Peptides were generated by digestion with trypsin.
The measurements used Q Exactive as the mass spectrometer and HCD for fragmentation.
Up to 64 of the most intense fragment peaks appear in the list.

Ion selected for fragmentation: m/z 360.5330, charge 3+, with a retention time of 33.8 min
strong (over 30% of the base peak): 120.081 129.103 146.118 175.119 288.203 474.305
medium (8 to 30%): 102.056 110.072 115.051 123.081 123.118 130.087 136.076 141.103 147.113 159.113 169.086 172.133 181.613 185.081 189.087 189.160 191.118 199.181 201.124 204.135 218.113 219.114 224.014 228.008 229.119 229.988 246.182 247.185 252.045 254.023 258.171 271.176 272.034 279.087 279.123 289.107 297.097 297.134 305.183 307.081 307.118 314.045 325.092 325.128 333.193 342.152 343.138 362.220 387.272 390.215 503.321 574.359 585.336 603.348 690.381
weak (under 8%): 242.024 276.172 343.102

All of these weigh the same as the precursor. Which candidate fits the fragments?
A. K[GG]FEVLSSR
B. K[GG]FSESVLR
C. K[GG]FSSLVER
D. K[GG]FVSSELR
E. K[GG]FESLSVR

Answer: B

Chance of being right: 99%
Assignments: 120.08 -> F immonium; 288.20 -> y(2); 474.31 -> y(4); 175.12 -> y(1); 102.06 -> E immonium; 387.27 -> y(3); 603.35 -> y(5); 271.18 -> y(2)-17; 585.34 -> y(5)-18; 390.22 -> b(2); 362.22 -> a(2); 690.38 -> y(6)